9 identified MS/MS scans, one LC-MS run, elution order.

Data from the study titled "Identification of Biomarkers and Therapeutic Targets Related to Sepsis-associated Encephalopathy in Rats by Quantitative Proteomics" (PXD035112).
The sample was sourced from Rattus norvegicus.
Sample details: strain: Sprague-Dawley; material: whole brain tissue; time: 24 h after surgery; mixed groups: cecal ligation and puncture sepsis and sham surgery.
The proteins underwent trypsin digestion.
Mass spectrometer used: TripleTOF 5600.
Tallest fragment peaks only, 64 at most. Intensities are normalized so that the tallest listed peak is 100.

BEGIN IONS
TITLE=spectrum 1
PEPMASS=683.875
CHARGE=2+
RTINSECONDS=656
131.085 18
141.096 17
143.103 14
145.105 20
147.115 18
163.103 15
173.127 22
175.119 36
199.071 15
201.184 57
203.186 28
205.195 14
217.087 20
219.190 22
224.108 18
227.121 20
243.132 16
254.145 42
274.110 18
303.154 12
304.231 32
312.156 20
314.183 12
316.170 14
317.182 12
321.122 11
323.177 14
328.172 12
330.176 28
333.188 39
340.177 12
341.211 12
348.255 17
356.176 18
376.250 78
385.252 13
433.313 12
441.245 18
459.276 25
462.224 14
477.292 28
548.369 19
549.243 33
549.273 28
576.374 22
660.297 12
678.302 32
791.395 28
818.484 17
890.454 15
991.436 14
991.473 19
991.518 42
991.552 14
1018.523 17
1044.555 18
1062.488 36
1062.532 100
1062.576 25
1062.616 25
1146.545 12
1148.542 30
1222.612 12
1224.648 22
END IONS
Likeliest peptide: [+304.2054]-ATVLESEGTR - very strong, 99%
Fragment assignments: 175.12 y1, 333.19 y3, 348.26 a1, 376.25 b1, 462.22 y4, 477.29 b2, 548.37 a3, 549.27 y5, 576.37 b3, 660.30 y6-H2O, 678.30 y6, 791.40 y7, 818.48 b5, 890.45 y8, 991.52 y9

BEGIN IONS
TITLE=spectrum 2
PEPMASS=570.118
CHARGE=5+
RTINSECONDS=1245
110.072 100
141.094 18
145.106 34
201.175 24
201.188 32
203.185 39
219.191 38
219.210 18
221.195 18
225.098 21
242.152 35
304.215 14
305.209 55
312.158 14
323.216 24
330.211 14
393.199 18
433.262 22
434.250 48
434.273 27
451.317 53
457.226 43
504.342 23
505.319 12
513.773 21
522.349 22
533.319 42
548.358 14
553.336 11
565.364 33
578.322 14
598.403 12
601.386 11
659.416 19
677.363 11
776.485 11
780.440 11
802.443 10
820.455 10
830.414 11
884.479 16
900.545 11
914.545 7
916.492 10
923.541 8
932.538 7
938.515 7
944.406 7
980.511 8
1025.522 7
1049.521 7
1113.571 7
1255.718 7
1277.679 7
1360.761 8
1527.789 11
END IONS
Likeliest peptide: [+304.2054]-EVHDQLLQLHSTQLQLHAK[+304.2054] - strong, 90%
Fragment assignments: 110.07 imm. H, 305.21 cleaved tag, 330.21 y3++, 393.20 b4++, 434.25 b1, 451.32 y1, 457.23 b5++, 504.34 y2-H2O, 505.32 a2, 513.77 b6++, 522.35 y2, 533.32 b2, 659.42 y3, 900.55 y5

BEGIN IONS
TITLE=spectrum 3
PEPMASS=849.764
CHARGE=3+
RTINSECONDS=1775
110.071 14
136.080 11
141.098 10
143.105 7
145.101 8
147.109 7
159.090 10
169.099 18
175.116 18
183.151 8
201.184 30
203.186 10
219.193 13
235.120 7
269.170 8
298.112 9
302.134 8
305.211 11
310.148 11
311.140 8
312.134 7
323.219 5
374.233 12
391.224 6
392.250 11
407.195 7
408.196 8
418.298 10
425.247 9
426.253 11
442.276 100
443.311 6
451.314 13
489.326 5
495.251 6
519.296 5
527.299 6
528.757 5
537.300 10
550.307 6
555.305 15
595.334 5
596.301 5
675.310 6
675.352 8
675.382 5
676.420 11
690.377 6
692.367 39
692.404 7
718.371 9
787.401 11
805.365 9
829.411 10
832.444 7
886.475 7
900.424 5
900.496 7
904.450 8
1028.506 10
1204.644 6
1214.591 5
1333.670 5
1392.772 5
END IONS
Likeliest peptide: [+304.2054]-SYYSVQTAEWQAHPLYGSR - strong, 90%
Fragment assignments: 110.07 imm. H, 159.09 imm. W, 175.12 y1, 302.13 internal TAE, 305.21 cleaved tag, 392.25 b1, 537.30 b2-H2O, 555.31 b2, 675.35 y6-NH3, 690.38 a3, 692.37 y6, 718.37 b3, 787.40 b4-H2O, 829.41 y7, 886.48 b5-H2O, 904.45 b5, 1028.51 y9, 1214.59 y10, 1333.67 b9

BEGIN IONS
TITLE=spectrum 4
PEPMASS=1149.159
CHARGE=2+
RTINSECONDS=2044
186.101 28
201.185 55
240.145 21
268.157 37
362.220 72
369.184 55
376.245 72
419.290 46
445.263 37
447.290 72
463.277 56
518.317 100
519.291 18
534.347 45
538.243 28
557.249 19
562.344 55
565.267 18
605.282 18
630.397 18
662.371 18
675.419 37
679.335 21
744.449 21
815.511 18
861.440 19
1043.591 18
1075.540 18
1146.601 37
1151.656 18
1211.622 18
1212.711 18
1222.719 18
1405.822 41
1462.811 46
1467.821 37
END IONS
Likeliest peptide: [+304.2054]-AAASGPASASAPAAEILLTPAR - strong, 90%
Fragment assignments: 376.25 b1, 419.29 a2, 447.29 b2, 518.32 b3, 662.37 b5, 1075.54 b10, 1146.60 b11, 1151.66 y11, 1222.72 y12, 1467.82 y15

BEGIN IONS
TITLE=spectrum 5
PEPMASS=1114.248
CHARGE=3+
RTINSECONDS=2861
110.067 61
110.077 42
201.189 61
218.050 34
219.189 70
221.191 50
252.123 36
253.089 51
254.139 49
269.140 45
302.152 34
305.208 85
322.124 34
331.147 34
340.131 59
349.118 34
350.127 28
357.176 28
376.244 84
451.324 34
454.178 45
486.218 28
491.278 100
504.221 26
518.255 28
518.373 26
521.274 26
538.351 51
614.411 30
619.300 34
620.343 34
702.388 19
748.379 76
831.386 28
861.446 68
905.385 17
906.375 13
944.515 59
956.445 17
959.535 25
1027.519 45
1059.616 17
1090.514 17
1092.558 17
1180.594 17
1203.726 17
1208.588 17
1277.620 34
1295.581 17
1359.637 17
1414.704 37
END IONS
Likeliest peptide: [+304.2054]-ADQELM[+15.9949]TYSHDNIIC[+57.0215]GITSVSFSK[+304.2054] - strong, 90%
Fragment assignments: 331.15 internal IC[+57.0215]G, 376.24 b1, 451.32 y1, 486.22 internal DQEL, 491.28 b2, 538.35 y2, 748.38 b4, 861.45 b5, 1059.62 y7, 1359.64 b9

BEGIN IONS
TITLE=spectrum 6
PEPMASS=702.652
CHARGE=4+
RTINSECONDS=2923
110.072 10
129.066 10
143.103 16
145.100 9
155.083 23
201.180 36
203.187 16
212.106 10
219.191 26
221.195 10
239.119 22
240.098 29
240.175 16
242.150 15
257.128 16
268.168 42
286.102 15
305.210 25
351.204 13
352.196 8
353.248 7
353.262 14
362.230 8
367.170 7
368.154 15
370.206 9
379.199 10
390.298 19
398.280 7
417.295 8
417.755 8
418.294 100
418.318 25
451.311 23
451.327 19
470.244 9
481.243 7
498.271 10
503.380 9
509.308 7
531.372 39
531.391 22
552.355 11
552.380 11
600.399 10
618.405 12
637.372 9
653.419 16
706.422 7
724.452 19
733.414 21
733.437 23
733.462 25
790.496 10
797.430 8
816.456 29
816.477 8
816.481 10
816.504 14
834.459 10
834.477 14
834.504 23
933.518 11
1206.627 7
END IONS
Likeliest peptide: [+304.2054]-LLSDTVASDPGILQQQLATTK[+304.2054] - strong, 90%
Fragment assignments: 268.17 y2-NH3++, 305.21 cleaved tag, 370.21 internal LQQ, 390.30 a1, 418.29 b1, 451.31 y1, 503.38 a2, 531.37 b2, 552.36 y2, 600.40 b3-H2O, 618.41 b3, 653.42 y3, 706.42 y4-H2O, 724.45 y4, 733.44 b4, 816.48 b5-H2O, 834.48 b5, 1206.63 b9

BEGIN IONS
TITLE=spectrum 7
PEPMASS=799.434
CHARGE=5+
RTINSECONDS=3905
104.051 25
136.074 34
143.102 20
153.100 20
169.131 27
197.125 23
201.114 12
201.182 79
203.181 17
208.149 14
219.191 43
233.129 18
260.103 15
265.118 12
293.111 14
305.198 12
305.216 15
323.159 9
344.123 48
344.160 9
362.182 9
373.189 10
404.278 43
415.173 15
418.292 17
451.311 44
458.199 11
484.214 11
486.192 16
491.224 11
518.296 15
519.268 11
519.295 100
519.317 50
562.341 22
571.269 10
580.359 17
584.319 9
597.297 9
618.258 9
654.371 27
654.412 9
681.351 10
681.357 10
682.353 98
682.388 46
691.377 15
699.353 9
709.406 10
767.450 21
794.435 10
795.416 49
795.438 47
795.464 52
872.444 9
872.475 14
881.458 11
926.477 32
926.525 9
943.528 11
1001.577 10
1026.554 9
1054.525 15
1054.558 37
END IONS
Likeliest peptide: [+304.2054]-VDYIMQLPVPMDAALNK[+304.2054]EELLEYEEK[+304.2054] - strong, 90%
Fragment assignments: 104.05 imm. M, 136.07 imm. Y, 305.22 cleaved tag, 373.19 internal IMQ, 404.28 b1, 451.31 y1, 519.32 b2, 562.34 y2-H2O, 580.36 y2, 654.37 a3, 709.41 y3, 795.46 b4, 872.48 y4, 1054.56 b6

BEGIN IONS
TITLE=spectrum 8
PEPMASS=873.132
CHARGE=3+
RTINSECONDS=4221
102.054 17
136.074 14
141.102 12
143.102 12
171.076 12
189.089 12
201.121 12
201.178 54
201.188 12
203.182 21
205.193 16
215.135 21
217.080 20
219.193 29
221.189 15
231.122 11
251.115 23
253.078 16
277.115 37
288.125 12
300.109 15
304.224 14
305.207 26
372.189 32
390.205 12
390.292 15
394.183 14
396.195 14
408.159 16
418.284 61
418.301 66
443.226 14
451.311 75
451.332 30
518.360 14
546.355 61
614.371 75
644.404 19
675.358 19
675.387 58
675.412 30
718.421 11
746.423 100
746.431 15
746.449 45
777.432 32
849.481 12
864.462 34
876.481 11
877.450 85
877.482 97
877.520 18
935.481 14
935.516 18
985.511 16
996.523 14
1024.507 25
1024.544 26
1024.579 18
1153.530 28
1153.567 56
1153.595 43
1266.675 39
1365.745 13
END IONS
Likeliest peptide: [+304.2054]-LQEAMFELVTSEASYYK[+304.2054] - very strong, 99%
Fragment assignments: 102.05 imm. E, 136.07 imm. Y, 372.19 internal FEL-H2O, 390.21 internal FEL, 408.16 internal MFE, 418.30 b1, 451.31 y1, 518.36 a2, 546.36 b2, 614.37 y2, 675.39 b3, 746.43 b4, 777.43 y3, 849.48 a5, 864.46 y4, 877.48 b5, 935.52 y5, 1024.54 b6, 1153.60 b7, 1266.68 b8, 1365.75 b9

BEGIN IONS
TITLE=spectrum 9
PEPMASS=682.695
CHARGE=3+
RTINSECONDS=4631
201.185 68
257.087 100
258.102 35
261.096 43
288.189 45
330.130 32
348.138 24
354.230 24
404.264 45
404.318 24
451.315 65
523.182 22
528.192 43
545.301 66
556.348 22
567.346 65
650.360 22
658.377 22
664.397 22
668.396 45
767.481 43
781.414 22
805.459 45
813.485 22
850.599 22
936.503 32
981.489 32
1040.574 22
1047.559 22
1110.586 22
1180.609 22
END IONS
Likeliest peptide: [+304.2054]-VYTVVDEMFLAGEIR - strong, 90%
Fragment assignments: 545.30 y5, 567.35 b2, 658.38 y6, 668.40 b3, 805.46 y7, 936.50 y8, 1110.59 b7